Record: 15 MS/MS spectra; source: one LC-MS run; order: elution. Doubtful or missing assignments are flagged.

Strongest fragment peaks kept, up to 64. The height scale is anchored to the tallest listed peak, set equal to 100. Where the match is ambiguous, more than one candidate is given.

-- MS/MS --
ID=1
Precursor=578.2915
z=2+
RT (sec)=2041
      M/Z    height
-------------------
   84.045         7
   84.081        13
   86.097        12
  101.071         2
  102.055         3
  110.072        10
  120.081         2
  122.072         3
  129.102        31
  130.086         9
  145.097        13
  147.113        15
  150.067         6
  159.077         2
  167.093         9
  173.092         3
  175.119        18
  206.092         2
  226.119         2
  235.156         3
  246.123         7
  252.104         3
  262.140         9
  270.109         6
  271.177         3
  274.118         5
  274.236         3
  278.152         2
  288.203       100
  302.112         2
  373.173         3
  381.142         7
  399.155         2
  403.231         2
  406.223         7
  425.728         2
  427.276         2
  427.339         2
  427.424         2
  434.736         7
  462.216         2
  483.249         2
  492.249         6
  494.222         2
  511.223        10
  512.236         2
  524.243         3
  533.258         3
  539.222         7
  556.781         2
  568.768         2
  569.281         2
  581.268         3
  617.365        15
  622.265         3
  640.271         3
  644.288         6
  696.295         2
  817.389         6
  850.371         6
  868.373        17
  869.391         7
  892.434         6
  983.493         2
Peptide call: TADGH(cam)TIDLR - 75%
Peak annotations: 86.097 = imm L/I, 110.072 = imm H, 145.097 = a_2, 173.092 = b_2, 175.119 = y_1, 270.109 = b_5++, 271.177 = y_2-NH3, 288.203 = y_2, 403.231 = y_3, 406.223 = y_6++, 425.728 = y_7-H2O++, 434.736 = y_7++, 483.249 = y_8-H2O++, 492.249 = y_8++, 511.223 = a_5, 524.243 = internal H(cam)TID, 539.222 = b_5, 569.281 = precursor-H2O++, 617.365 = y_5, 622.265 = b_6-H2O, 640.271 = b_6, 850.371 = b_8-H2O, 868.373 = b_8, 983.493 = y_8

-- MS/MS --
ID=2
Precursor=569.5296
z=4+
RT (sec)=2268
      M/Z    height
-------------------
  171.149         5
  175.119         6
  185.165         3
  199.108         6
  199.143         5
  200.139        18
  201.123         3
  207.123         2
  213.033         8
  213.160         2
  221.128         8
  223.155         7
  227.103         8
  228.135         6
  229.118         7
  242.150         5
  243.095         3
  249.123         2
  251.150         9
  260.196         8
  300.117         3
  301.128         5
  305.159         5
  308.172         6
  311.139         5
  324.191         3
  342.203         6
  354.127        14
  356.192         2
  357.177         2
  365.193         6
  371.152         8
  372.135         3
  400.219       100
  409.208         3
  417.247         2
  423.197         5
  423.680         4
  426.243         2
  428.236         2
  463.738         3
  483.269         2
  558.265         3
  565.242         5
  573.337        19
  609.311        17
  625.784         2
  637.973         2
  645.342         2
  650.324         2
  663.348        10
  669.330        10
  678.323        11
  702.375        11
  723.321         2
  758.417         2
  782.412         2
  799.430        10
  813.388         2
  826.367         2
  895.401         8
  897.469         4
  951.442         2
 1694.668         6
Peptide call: (cam)-GLHLGDYHHYQPHHEHIK - 25%; alternatively GLH(cam)LGDYHHYQPHHEHIK - 10%
Positional isomers that this scan does not fully resolve.
Peak annotations for the first candidate: 200.139 = a_2, 228.135 = b_2, 260.196 = y_2, 365.193 = b_3, 625.784 = b_10++, 645.342 = y_5-H2O, 650.324 = b_6, 782.412 = y_6-H2O, 813.388 = b_7, 897.469 = y_7

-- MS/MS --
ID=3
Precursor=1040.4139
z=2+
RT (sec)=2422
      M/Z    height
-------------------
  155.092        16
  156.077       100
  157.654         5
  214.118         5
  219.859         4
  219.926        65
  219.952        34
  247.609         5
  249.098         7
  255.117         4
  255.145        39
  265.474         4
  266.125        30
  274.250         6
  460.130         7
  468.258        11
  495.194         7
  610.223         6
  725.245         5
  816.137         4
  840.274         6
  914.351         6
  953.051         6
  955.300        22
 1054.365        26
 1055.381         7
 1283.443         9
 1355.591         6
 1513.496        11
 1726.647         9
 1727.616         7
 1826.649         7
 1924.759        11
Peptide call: HQNDDDDDVNDDDVNVVH - 99%
Calculated mass: 2078.8049 Da
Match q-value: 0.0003
From protein: Fat-body protein 1 (Fbp1, Q04691)
Protein positions: 577-594
Peak annotations: 156.077 = y_1, 214.118 = internal VN, 249.098 = b_2-NH3, 255.145 = y_2, 266.125 = b_2, 460.130 = internal NDDD, 468.258 = y_4, 495.194 = b_4, 610.223 = b_5, 725.245 = b_6, 840.274 = b_7, 955.300 = b_8, 1054.365 = b_9, 1283.443 = b_11, 1513.496 = b_13, 1924.759 = b_17

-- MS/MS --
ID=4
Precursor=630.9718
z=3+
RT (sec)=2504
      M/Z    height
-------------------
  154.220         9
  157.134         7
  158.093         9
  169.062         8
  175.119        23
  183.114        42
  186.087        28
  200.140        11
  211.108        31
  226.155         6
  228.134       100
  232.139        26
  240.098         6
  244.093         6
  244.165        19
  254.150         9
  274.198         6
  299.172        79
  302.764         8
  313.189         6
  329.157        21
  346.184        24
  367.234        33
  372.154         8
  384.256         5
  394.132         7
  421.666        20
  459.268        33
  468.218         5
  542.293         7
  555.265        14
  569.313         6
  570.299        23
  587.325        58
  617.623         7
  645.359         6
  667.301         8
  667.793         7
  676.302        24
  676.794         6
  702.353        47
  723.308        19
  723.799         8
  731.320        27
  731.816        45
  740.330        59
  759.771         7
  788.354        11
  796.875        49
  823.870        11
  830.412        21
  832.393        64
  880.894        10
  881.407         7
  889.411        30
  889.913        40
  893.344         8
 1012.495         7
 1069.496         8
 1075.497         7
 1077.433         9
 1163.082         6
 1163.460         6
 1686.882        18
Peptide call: LNAIQQDQQQDQLNGR with a sodium ion in place of a proton (+21.982 Da) (unlocalised) - 90%
From protein: Fat-body protein 1 (Fbp1, Q04691)
Protein positions: 415-430
Peak annotations: 158.093 = y_1-NH3, 175.119 = y_1, 186.087 = internal NA, 200.140 = a_2, 211.108 = b_2-NH3, 228.134 = b_2, 232.139 = y_2, 244.093 = internal QD, 299.172 = b_3, 313.189 = internal AIQ, 329.157 = y_3-NH3, 346.184 = y_3, 372.154 = internal QQD, 394.132 = internal QQD(na), 459.268 = y_4, 555.265 = y_14+++, 570.299 = y_5-NH3, 587.325 = y_5, 667.301 = y_11-H2O++, 667.793 = y_11-NH3++, 676.302 = y_11++, 702.353 = y_6, 731.320 = y_12-H2O++, 731.816 = y_12-NH3++, 740.330 = y_12++, 788.354 = b_7-NH3, 796.875 = y_13++, 830.412 = y_7, 832.393 = y_14++, 880.894 = y_15-NH3++, 889.411 = y_15++, 889.913 = y_15++ 13C, 1069.496 = y_9-NH3

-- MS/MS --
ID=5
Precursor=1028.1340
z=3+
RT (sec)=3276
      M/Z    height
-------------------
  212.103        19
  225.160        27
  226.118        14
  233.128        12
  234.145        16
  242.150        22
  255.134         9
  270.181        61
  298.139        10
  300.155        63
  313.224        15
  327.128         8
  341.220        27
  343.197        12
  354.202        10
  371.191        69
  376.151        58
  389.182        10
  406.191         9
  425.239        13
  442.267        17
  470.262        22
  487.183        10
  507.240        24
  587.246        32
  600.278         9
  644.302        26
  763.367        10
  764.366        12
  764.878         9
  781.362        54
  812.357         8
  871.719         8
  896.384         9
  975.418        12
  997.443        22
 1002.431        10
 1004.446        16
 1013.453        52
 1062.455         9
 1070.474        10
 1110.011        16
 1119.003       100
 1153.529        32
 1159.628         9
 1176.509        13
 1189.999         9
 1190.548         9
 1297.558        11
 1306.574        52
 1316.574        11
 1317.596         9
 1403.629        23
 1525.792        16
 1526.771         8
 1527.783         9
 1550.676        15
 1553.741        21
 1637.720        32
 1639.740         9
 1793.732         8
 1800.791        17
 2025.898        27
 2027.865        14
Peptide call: VAVAEPYDPNPQYSFSYGVTDHHTGDSK with an M+1 precursor - 99%
Calculated mass: 3080.3788 Da
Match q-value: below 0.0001
Peak annotations: 212.103 = internal PN, 226.118 = internal PQ, 234.145 = y_2, 242.150 = internal AVA, 270.181 = b_3, 298.139 = internal AEP, 300.155 = internal VAE, 313.224 = a_4, 327.128 = internal DPN, 341.220 = b_4, 371.191 = internal AVAE, 376.151 = internal PYD, 389.182 = internal PQY, 406.191 = y_4, 442.267 = a_5, 470.262 = b_5, 507.240 = y_5, 587.246 = internal PYDPN, 600.278 = internal PNPQY, 644.302 = y_6, 781.362 = y_7, 896.384 = y_8, 997.443 = y_9, 1004.446 = y_18-H2O++, 1013.453 = y_18++, 1070.474 = y_19++, 1110.011 = y_20-H2O++, 1119.003 = y_20++, 1153.529 = y_11, 1176.509 = y_21++, 1297.558 = y_23-H2O++, 1306.574 = y_23++, 1316.574 = y_12, 1403.629 = y_13, 1550.676 = y_14, 1637.720 = y_15, 1800.791 = y_16, 2025.898 = y_18

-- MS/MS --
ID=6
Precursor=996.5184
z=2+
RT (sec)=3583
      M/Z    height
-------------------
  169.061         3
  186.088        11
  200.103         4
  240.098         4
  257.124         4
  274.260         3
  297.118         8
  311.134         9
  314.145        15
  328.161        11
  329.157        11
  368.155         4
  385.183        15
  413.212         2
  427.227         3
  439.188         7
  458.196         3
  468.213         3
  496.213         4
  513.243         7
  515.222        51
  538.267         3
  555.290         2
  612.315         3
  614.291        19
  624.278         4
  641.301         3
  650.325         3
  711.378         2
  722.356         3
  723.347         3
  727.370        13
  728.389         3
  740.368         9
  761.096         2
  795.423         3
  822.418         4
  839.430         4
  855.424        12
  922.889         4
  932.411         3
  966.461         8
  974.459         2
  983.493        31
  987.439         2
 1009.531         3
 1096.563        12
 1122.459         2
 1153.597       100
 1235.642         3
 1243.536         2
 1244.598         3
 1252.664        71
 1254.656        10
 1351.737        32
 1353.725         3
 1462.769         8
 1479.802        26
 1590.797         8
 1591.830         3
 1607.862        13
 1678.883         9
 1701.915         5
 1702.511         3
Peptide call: GQQAQQVVGIQQLVGEN(-nh3)GR - 70%
Peak annotations: 169.061 = b_2-NH3, 186.088 = b_2, 200.103 = internal QA, 257.124 = internal QQ, 297.118 = b_3-NH3, 314.145 = b_3, 328.161 = internal QQA, 329.157 = y_3, 368.155 = b_4-NH3, 385.183 = b_4, 458.196 = y_4, 496.213 = b_5-NH3, 513.243 = b_5, 515.222 = y_5, 614.291 = y_6, 624.278 = b_6-NH3, 641.301 = b_6, 722.356 = b_7-H2O, 723.347 = b_7-NH3, 727.370 = y_7, 740.368 = b_7, 795.423 = y_15-H2O++, 822.418 = b_8-NH3, 839.430 = b_8, 855.424 = y_8, 966.461 = y_9-NH3, 983.493 = y_9, 1009.531 = b_10, 1096.563 = y_10, 1153.597 = y_11, 1235.642 = y_12-NH3, 1252.664 = y_12, 1351.737 = y_13, 1462.769 = y_14-NH3, 1479.802 = y_14, 1607.862 = y_15, 1678.883 = y_16

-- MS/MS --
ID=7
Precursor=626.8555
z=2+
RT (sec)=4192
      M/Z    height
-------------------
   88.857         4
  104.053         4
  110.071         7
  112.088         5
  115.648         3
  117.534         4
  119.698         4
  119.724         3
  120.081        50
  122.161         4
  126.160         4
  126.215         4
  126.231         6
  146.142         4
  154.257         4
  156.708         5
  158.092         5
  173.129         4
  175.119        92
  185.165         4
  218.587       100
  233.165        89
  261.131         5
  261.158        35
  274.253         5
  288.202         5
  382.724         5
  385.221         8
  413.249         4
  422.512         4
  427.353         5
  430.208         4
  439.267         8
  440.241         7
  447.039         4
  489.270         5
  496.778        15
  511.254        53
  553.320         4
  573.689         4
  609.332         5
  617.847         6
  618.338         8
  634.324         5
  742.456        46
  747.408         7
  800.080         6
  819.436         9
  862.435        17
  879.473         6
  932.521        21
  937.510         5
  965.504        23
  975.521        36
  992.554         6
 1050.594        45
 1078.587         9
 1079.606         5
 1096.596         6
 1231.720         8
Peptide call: FILDIVQNIR plus a sodium ion in place of a proton (+21.982 Da), site not determined - 90%
From protein: Fat-body protein 1 (Fbp1, Q04691)
Protein positions: 43-52
Peak annotations: 112.088 = imm R-NH3, 120.081 = imm F, 158.092 = y_1-NH3, 175.119 = y_1, 233.165 = a_2, 261.158 = b_2, 288.202 = y_2, 385.221 = y_3-NH3, 440.241 = y_7++, 496.778 = y_8++, 511.254 = b_4, 553.320 = y_9++, 617.847 = precursor-H2O++, 618.338 = precursor-NH3++, 742.456 = y_6, 862.435 = y_7-NH3, 879.473 = y_7, 937.510 = a_8, 965.504 = b_8, 975.521 = y_8-NH3, 992.554 = y_8, 1050.594 = a_9, 1078.587 = b_9

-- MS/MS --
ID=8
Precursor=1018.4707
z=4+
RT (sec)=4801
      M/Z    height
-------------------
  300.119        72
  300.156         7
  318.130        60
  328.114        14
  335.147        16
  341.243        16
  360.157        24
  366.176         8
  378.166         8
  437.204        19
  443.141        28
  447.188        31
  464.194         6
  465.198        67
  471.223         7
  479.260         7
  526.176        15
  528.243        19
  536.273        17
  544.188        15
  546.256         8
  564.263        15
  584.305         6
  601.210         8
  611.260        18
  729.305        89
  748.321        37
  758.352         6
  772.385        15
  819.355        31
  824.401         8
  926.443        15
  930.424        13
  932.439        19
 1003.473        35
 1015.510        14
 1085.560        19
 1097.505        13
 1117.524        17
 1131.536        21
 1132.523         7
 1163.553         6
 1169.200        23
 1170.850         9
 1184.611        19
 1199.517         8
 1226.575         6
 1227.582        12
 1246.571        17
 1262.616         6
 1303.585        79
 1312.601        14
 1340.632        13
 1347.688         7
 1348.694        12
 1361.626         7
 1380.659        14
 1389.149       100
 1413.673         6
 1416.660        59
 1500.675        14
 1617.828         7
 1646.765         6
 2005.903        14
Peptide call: STEFVPDDDTGKPPEFITSPFDMVIGENALAHFEC(cam)R with an M+2 precursor - 99%
Calculated mass: 4067.8557 Da
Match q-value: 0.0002
Peak annotations: 300.119 = b_3-H2O, 300.156 = internal IGE, 318.130 = b_3, 328.114 = internal PDD, 335.147 = y_2, 360.157 = internal PFD, 378.166 = internal TEF, 437.204 = a_4, 443.141 = internal PDDD, 447.188 = b_4-H2O, 464.194 = y_3, 465.198 = b_4, 471.223 = internal PPEF, 536.273 = a_5, 544.188 = internal PDDDT, 546.256 = b_5-H2O, 564.263 = b_5, 584.305 = internal PPEFI, 601.210 = internal PDDDTG, 611.260 = y_4, 748.321 = y_5, 819.355 = y_6, 926.443 = y_24+++, 932.439 = y_7, 1003.473 = y_8, 1097.505 = y_19++, 1117.524 = y_9, 1169.200 = y_31+++, 1227.582 = y_21++, 1246.571 = y_10, 1303.585 = y_11, 1340.632 = y_23++, 1380.659 = y_24-NH3++, 1389.149 = y_24++, 1416.660 = y_12, 1646.765 = y_14, 2005.903 = y_17

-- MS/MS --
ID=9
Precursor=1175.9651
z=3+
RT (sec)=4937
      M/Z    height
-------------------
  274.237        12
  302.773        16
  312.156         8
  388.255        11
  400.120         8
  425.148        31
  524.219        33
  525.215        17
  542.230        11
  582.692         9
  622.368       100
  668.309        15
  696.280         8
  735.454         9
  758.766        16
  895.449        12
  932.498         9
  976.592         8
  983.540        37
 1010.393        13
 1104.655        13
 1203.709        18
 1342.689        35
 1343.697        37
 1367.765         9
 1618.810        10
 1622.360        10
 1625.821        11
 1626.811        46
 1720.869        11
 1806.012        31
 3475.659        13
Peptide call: SPVDGGDDGLTLAHVLATPTQLYVQQLLPHLQK with an M+1 precursor - 90%
Calculated mass: 3523.8675 Da
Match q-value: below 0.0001
Peak annotations: 312.156 = internal PVD, 388.255 = y_3, 622.368 = y_5, 668.309 = b_14++, 735.454 = y_6, 976.592 = y_8, 1104.655 = y_9, 1203.709 = y_10, 1618.810 = b_17, 1806.012 = y_15

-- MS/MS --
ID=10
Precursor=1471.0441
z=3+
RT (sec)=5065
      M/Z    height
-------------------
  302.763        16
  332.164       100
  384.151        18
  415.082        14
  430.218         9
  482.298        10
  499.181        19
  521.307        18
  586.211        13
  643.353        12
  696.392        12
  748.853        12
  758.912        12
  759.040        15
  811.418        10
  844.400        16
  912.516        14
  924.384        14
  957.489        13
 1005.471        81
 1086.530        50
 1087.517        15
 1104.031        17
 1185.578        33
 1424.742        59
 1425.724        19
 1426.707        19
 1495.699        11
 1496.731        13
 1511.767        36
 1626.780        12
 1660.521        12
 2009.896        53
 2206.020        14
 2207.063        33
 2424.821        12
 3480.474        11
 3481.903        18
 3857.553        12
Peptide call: M(ox)AIPTIGIVDSNC(cam)NPNLITYPVPGNDDSPAAVELYC(cam)NLFK with an M+2 precursor - 50%; alternatively M(ox)AIPTIGIVDSNC(cam)NPN(deam)LITYPVPGNDDSPAAVELYC(cam)NLFK with an M+1 precursor - 15%; alternatively M(ox)AIPTIGIVDSNC(cam)N(deam)PNLITYPVPGNDDSPAAVELYC(cam)NLFK with an M+1 precursor - 15%; alternatively M(ox)AIPTIGIVDSN(deam)C(cam)NPNLITYPVPGNDDSPAAVELYC(cam)NLFK with an M+1 precursor - 10%
Either deamidation, or the instrument picked a heavier isotope.
From protein: Small ribosomal subunit protein uS2m (mRpS2, Q8MSS7)
Protein positions: 194-233
Peak annotations for the first candidate: 332.164 = b_3, 384.151 = internal PGND, 482.298 = internal PTIGI, 499.181 = internal PGNDD, 521.307 = y_4, 586.211 = internal PGNDDS, 643.353 = b_6, 844.400 = y_6, 912.516 = b_9, 957.489 = y_7, 1005.471 = y_18++, 1086.530 = y_8, 1185.578 = y_9, 1424.742 = y_12, 1511.767 = y_13, 1626.780 = y_14, 2009.896 = y_18, 2206.020 = y_20

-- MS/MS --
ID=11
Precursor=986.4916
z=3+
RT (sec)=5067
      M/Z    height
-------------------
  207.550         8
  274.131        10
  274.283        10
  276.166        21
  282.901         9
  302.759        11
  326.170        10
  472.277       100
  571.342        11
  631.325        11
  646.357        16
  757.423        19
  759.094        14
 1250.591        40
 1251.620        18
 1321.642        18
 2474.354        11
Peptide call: TAWSNSIPM(ox)FIGNTSYEGLLWVPEVK with an M+2 precursor - 35%; alternatively TAWSN(deam)SIPM(ox)FIGNTSYEGLLWVPEVK with an M+1 precursor - 15%; alternatively TAWSNSIPM(ox)FIGN(deam)TSYEGLLWVPEVK with an M+1 precursor - 10%
Either deamidation, or the instrument picked a heavier isotope.
Peak annotations for the first candidate: 326.170 = internal VPE, 472.277 = y_4, 571.342 = y_5, 757.423 = y_6, 1321.642 = b_12

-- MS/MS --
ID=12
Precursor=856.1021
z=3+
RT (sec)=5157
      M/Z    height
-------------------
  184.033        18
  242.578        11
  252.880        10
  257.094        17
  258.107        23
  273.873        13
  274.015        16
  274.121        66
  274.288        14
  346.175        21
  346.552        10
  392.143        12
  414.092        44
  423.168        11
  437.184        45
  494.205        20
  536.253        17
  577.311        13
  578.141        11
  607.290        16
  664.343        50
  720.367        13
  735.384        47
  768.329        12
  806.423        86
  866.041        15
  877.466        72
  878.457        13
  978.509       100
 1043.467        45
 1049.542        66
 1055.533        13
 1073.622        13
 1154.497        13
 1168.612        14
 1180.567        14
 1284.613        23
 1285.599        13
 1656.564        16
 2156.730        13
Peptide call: WTLEGPLGSNIILQFQDFETEK with an M+1 precursor - 60%
Peak annotations: 768.329 = y_6, 1043.467 = y_8, 1055.533 = b_10, 1154.497 = y_9-NH3, 1168.612 = b_11, 1284.613 = y_10

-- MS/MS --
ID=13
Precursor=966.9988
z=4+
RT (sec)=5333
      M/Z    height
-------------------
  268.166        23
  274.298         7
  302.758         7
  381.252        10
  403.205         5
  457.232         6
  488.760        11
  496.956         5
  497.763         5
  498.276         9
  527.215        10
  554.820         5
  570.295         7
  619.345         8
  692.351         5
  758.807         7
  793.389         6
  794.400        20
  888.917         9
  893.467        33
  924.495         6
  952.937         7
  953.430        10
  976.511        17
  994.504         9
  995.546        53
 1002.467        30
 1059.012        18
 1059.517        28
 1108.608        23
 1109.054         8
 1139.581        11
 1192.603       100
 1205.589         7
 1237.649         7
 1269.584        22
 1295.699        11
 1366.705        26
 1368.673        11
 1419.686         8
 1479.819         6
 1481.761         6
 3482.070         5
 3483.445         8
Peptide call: IEDVKPIEAIEEIPAVIVESLDQSRPQEMQEEAK with an M+2 precursor - 90%
Calculated mass: 3861.9558 Da
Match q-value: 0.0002
From protein: LP10131p (Dmel\CG12009, Q9VZR6)
Protein positions: 380-413
Peak annotations: 268.166 = internal PAV, 381.252 = internal IPAV, 457.232 = b_4, 498.276 = b_9++, 554.820 = b_10++, 619.345 = b_11++, 924.495 = b_8, 952.937 = y_16++, 953.430 = y_16++ 13C, 995.546 = b_9, 1002.467 = y_17++, 1059.012 = y_18++, 1059.517 = y_18++ 13C, 1108.608 = b_10, 1192.603 = y_21++, 1237.649 = b_11, 1366.705 = b_12, 1479.819 = b_13

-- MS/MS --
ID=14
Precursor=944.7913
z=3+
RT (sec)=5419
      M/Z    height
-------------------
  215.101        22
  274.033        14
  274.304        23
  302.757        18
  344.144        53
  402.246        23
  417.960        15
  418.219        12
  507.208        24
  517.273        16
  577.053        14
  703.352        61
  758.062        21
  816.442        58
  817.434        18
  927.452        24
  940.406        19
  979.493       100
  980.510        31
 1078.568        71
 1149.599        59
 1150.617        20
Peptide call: DVEYFANTPSTTENLAVYIWDNIR with an M+1 precursor - 90%
Calculated mass: 2830.3450 Da
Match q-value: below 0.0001
From protein: 6-pyruvoyl tetrahydrobiopterin synthase (pr, P48611)
Protein positions: 91-114
Peak annotations: 215.101 = b_2, 344.144 = b_3, 402.246 = y_3, 507.208 = b_4, 517.273 = y_4, 703.352 = y_5, 816.442 = y_6, 940.406 = b_8, 979.493 = y_7, 1078.568 = y_8, 1149.599 = y_9

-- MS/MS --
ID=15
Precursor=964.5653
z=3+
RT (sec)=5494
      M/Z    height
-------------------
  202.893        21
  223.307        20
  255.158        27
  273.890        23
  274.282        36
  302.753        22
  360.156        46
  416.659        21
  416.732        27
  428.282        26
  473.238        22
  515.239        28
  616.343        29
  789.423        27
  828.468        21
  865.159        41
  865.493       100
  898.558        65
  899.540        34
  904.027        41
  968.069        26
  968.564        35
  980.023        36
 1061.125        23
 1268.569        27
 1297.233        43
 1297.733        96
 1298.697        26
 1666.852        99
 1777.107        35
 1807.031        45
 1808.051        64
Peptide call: AILPFDISVKPEVIEDLIGQLSRPLK with an M+1 precursor - 60%
Peak annotations: 865.159 = y_23+++, 865.493 = y_23+++ 13C, 898.558 = y_8, 904.027 = y_16++, 968.069 = y_17++, 968.564 = y_17++ 13C, 1061.125 = y_19++, 1297.233 = y_23++, 1297.733 = y_23++ 13C, 1807.031 = y_16

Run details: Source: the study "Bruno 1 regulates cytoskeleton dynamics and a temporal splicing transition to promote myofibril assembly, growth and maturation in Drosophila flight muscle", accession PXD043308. The biological source of the sample is Drosophila melanogaster. Sample details: material: flight muscle. Digestion of the proteins employed trypsin. These are HCD spectra acquired on Q Exactive HF.